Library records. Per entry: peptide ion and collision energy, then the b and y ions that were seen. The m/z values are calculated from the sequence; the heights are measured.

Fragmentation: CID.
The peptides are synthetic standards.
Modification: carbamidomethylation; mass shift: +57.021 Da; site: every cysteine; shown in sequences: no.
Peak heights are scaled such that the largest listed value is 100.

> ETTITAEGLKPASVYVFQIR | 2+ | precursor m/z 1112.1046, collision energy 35
  mz = 332.145, I = 1, label = b3
  mz = 416.262, I = 1, label = y3
  mz = 445.229, I = 1, label = b4
  mz = 546.277, I = 1, label = b5
  mz = 563.330, I = 3, label = y4
  mz = 571.309, I = 1, label = b11 2+
  mz = 590.330, I = 1, label = y10 2+
  mz = 617.314, I = 1, label = b6
  mz = 650.343, I = 1, label = b13 2+
  mz = 654.377, I = 1, label = y11 2+
  mz = 662.398, I = 2, label = y5
  mz = 739.430, I = 2, label = y13 2+
  mz = 746.357, I = 1, label = b7
  mz = 781.409, I = 1, label = b15 2+
  mz = 803.378, I = 3, label = b8
  mz = 825.462, I = 6, label = y6
  mz = 830.943, I = 1, label = b16 2+
  mz = 839.470, I = 3, label = y15 2+
  mz = 889.994, I = 5, label = y16 2+
  mz = 904.477, I = 1, label = b17 2+
  mz = 916.462, I = 3, label = b9
  mz = 924.530, I = 3, label = y7
  mz = 946.536, I = 2, label = y17 2+
  mz = 968.507, I = 1, label = b18 2+
  mz = 997.060, I = 4, label = y18 2+
  mz = 1011.562, I = 5, label = y8
  mz = 1044.557, I = 2, label = b10
  mz = 1047.583, I = 4, label = y19 2+
  mz = 1082.599, I = 4, label = y9
  mz = 1141.610, I = 1, label = b11
  mz = 1179.652, I = 100, label = y10
  mz = 1212.647, I = 1, label = b12
  mz = 1299.679, I = 1, label = b13
  mz = 1307.747, I = 27, label = y11
  mz = 1398.747, I = 1, label = b14
  mz = 1420.831, I = 5, label = y12
  mz = 1477.853, I = 20, label = y13
  mz = 1561.811, I = 1, label = b15
  mz = 1606.895, I = 6, label = y14
  mz = 1660.879, I = 1, label = b16
  mz = 1677.932, I = 4, label = y15
  mz = 1778.980, I = 4, label = y16
  mz = 1807.948, I = 1, label = b17
  mz = 1892.064, I = 1, label = y17
  mz = 1936.006, I = 1, label = b18
  mz = 1993.112, I = 1, label = y18

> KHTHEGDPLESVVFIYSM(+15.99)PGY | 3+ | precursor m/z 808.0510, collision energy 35
  mz = 239.103, I = 1, label = y2
  mz = 266.161, I = 1, label = b2
  mz = 317.159, I = 1, label = b5 2+
  mz = 336.155, I = 15, label = y3
  mz = 367.209, I = 1, label = b3
  mz = 403.183, I = 1, label = b7 2+
  mz = 483.191, I = 1, label = y4
  mz = 504.268, I = 1, label = b4
  mz = 508.251, I = 1, label = b9 2+
  mz = 570.223, I = 1, label = y5
  mz = 572.773, I = 4, label = b10 2+
  mz = 616.289, I = 1, label = b11 2+
  mz = 633.310, I = 1, label = b5
  mz = 665.823, I = 5, label = b12 2+
  mz = 690.332, I = 3, label = b6
  mz = 715.357, I = 9, label = b13 2+
  mz = 733.286, I = 6, label = y6
  mz = 788.891, I = 10, label = b14 2+
  mz = 845.433, I = 18, label = b15 2+
  mz = 846.370, I = 4, label = y7
  mz = 902.411, I = 1, label = b8
  mz = 926.965, I = 10, label = b16 2+
  mz = 970.481, I = 5, label = b17 2+
  mz = 993.439, I = 5, label = y8
  mz = 1015.496, I = 1, label = b9
  mz = 1028.472, I = 1, label = y18 2+
  mz = 1043.999, I = 100, label = b18 2+
  mz = 1078.996, I = 1, label = y19 2+
  mz = 1092.507, I = 2, label = y9
  mz = 1092.525, I = 2, label = b19 2+
  mz = 1121.036, I = 9, label = b20 2+
  mz = 1144.538, I = 1, label = b10
  mz = 1191.575, I = 1, label = y10
  mz = 1278.608, I = 1, label = y11
  mz = 1330.639, I = 1, label = b12
  mz = 1407.650, I = 1, label = y12
  mz = 1429.707, I = 1, label = b13
  mz = 1520.734, I = 1, label = y13
  mz = 1576.775, I = 1, label = b14
  mz = 1617.787, I = 1, label = y14
  mz = 1689.859, I = 1, label = b15

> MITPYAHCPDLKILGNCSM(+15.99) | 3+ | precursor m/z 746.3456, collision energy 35
  mz = 245.132, I = 14, label = b2
  mz = 253.085, I = 11, label = y2
  mz = 346.180, I = 27, label = b3
  mz = 407.699, I = 8, label = b7 2+
  mz = 413.116, I = 23, label = y3
  mz = 443.232, I = 8, label = b4
  mz = 469.725, I = 11, label = y8 2+
  mz = 526.267, I = 8, label = y9 2+
  mz = 527.159, I = 21, label = y4
  mz = 536.241, I = 13, label = b9 2+
  mz = 584.180, I = 65, label = y5
  mz = 606.296, I = 12, label = b5
  mz = 632.307, I = 47, label = y11 2+
  mz = 650.297, I = 31, label = b11 2+
  mz = 677.333, I = 22, label = b6
  mz = 697.264, I = 52, label = y6
  mz = 712.323, I = 25, label = y12 2+
  mz = 714.344, I = 100, label = b12 2+
  mz = 770.886, I = 12, label = b13 2+
  mz = 780.852, I = 10, label = y13 2+
  mz = 810.348, I = 10, label = y7
  mz = 814.392, I = 4, label = b7
  mz = 816.371, I = 23, label = y14 2+
  mz = 827.428, I = 89, label = b14 2+
  mz = 855.939, I = 23, label = b15 2+
  mz = 897.902, I = 13, label = y15 2+
  mz = 938.443, I = 18, label = y8
  mz = 992.976, I = 38, label = b17 2+
  mz = 1051.527, I = 7, label = y9
  mz = 1053.495, I = 27, label = y18 2+
  mz = 1071.475, I = 5, label = b9
  mz = 1166.554, I = 7, label = y10
  mz = 1186.502, I = 5, label = b10
  mz = 1263.607, I = 36, label = y11
  mz = 1299.586, I = 8, label = b11
  mz = 1423.638, I = 2, label = y12

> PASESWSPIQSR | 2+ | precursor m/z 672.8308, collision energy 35
  mz = 256.129, I = 6, label = b3
  mz = 262.151, I = 5, label = y2
  mz = 344.193, I = 1, label = y6 2+
  mz = 385.172, I = 12, label = b4
  mz = 390.210, I = 10, label = y3
  mz = 437.233, I = 1, label = y7 2+
  mz = 472.204, I = 14, label = b5
  mz = 480.749, I = 1, label = y8 2+
  mz = 503.294, I = 3, label = y4
  mz = 545.270, I = 3, label = y9 2+
  mz = 588.786, I = 2, label = y10 2+
  mz = 600.346, I = 77, label = y5
  mz = 624.304, I = 2, label = y11 2+
  mz = 658.283, I = 17, label = b6
  mz = 687.378, I = 100, label = y6
  mz = 745.315, I = 12, label = b7
  mz = 842.368, I = 5, label = b8
  mz = 873.458, I = 57, label = y7
  mz = 955.452, I = 5, label = b9
  mz = 960.490, I = 52, label = y8
  mz = 1083.510, I = 6, label = b10
  mz = 1089.532, I = 12, label = y9
  mz = 1170.543, I = 2, label = b11
  mz = 1176.564, I = 37, label = y10
  mz = 1247.601, I = 5, label = y11

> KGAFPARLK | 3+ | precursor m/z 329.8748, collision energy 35
  mz = 129.084, I = 24, label = b3 2+
  mz = 147.113, I = 7, label = y1
  mz = 186.124, I = 1, label = b2
  mz = 208.653, I = 1, label = y3 2+
  mz = 244.171, I = 1, label = y4 2+
  mz = 251.145, I = 3, label = b5 2+
  mz = 257.161, I = 3, label = b3
  mz = 260.197, I = 1, label = y2
  mz = 286.663, I = 1, label = b6 2+
  mz = 292.698, I = 24, label = y5 2+
  mz = 364.714, I = 4, label = b7 2+
  mz = 366.232, I = 14, label = y6 2+
  mz = 401.750, I = 12, label = y7 2+
  mz = 404.229, I = 9, label = b4
  mz = 416.298, I = 6, label = y3
  mz = 421.256, I = 19, label = b8 2+
  mz = 430.261, I = 100, label = y8 2+
  mz = 487.335, I = 6, label = y4
  mz = 501.282, I = 1, label = b5
  mz = 572.319, I = 1, label = b6
  mz = 584.388, I = 15, label = y5
  mz = 731.456, I = 1, label = y6

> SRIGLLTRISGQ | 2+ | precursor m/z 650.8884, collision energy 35
  mz = 204.098, I = 5, label = y2
  mz = 244.140, I = 21, label = b2
  mz = 291.130, I = 6, label = y3
  mz = 320.711, I = 1, label = b6 2+
  mz = 331.185, I = 1, label = y6 2+
  mz = 357.224, I = 6, label = b3
  mz = 371.235, I = 3, label = b7 2+
  mz = 404.214, I = 4, label = y4
  mz = 414.246, I = 5, label = b4
  mz = 444.269, I = 1, label = y8 2+
  mz = 449.285, I = 40, label = b8 2+
  mz = 472.780, I = 1, label = y9 2+
  mz = 527.330, I = 18, label = b5
  mz = 529.322, I = 2, label = y10 2+
  mz = 549.343, I = 11, label = b10 2+
  mz = 560.315, I = 16, label = y5
  mz = 577.854, I = 100, label = b11 2+
  mz = 607.372, I = 8, label = y11 2+
  mz = 640.414, I = 22, label = b6
  mz = 661.363, I = 30, label = y6
  mz = 741.462, I = 14, label = b7
  mz = 774.447, I = 46, label = y7
  mz = 887.531, I = 15, label = y8
  mz = 897.563, I = 2, label = b8
  mz = 944.552, I = 60, label = y9
  mz = 1010.647, I = 1, label = b9
  mz = 1057.636, I = 67, label = y10
  mz = 1097.679, I = 1, label = b10
  mz = 1154.700, I = 5, label = b11

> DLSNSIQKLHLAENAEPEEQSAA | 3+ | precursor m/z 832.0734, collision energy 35
  mz = 248.124, I = 1, label = y3
  mz = 316.150, I = 1, label = b3
  mz = 376.183, I = 1, label = y4
  mz = 430.193, I = 1, label = b4
  mz = 500.277, I = 1, label = b9 2+
  mz = 505.225, I = 1, label = y5
  mz = 517.225, I = 1, label = b5
  mz = 568.807, I = 1, label = b10 2+
  mz = 625.349, I = 2, label = b11 2+
  mz = 630.309, I = 1, label = b6
  mz = 634.268, I = 1, label = y6
  mz = 660.867, I = 1, label = b12 2+
  mz = 725.388, I = 4, label = b13 2+
  mz = 731.321, I = 24, label = y7
  mz = 748.337, I = 1, label = y14 2+
  mz = 758.368, I = 2, label = b7
  mz = 782.410, I = 2, label = b14 2+
  mz = 804.879, I = 7, label = y15 2+
  mz = 817.928, I = 8, label = b15 2+
  mz = 860.363, I = 3, label = y8
  mz = 868.926, I = 1, label = y16 2+
  mz = 882.450, I = 100, label = b16 2+
  mz = 886.463, I = 1, label = b8
  mz = 930.976, I = 2, label = b17 2+
  mz = 931.400, I = 2, label = y9
  mz = 932.955, I = 1, label = y17 2+
  mz = 989.497, I = 1, label = y18 2+
  mz = 995.497, I = 9, label = b18 2+
  mz = 999.547, I = 1, label = b9
  mz = 1045.443, I = 2, label = y10
  mz = 1060.019, I = 14, label = b19 2+
  mz = 1124.048, I = 13, label = b20 2+
  mz = 1133.551, I = 1, label = y21 2+
  mz = 1136.606, I = 1, label = b10
  mz = 1167.564, I = 7, label = b21 2+
  mz = 1174.486, I = 1, label = y11
  mz = 1203.083, I = 1, label = b22 2+
  mz = 1245.523, I = 1, label = y12
  mz = 1249.690, I = 1, label = b11
  mz = 1320.727, I = 1, label = b12
  mz = 1358.607, I = 1, label = y13
  mz = 1449.770, I = 1, label = b13
  mz = 1634.850, I = 1, label = b15
  mz = 1763.892, I = 1, label = b16

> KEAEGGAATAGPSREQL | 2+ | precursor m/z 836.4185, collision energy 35
  mz = 258.145, I = 5, label = b2
  mz = 260.160, I = 1, label = y2
  mz = 329.182, I = 5, label = b3
  mz = 389.203, I = 1, label = y3
  mz = 408.198, I = 2, label = b9 2+
  mz = 429.227, I = 1, label = y8 2+
  mz = 458.225, I = 9, label = b4
  mz = 472.228, I = 1, label = b11 2+
  mz = 515.246, I = 4, label = b5
  mz = 515.270, I = 4, label = y10 2+
  mz = 520.754, I = 1, label = b12 2+
  mz = 545.304, I = 8, label = y4
  mz = 564.270, I = 1, label = b13 2+
  mz = 572.267, I = 5, label = b6
  mz = 579.299, I = 1, label = y12 2+
  mz = 632.336, I = 3, label = y5
  mz = 642.321, I = 10, label = b14 2+
  mz = 643.305, I = 16, label = b7
  mz = 672.331, I = 1, label = y14 2+
  mz = 706.842, I = 24, label = b15 2+
  mz = 707.850, I = 3, label = y15 2+
  mz = 714.342, I = 22, label = b8
  mz = 729.389, I = 37, label = y6
  mz = 770.871, I = 32, label = b16 2+
  mz = 772.371, I = 9, label = y16 2+
  mz = 786.410, I = 100, label = y7
  mz = 815.389, I = 19, label = b9
  mz = 857.448, I = 60, label = y8
  mz = 886.427, I = 29, label = b10
  mz = 943.448, I = 14, label = b11
  mz = 958.495, I = 68, label = y9
  mz = 1029.532, I = 59, label = y10
  mz = 1040.501, I = 2, label = b12
  mz = 1100.569, I = 21, label = y11
  mz = 1127.533, I = 3, label = b13
  mz = 1157.591, I = 24, label = y12
  mz = 1214.612, I = 74, label = y13
  mz = 1283.634, I = 5, label = b14
  mz = 1343.655, I = 20, label = y14
  mz = 1412.676, I = 5, label = b15
  mz = 1414.692, I = 35, label = y15
  mz = 1540.735, I = 1, label = b16
  mz = 1543.735, I = 16, label = y16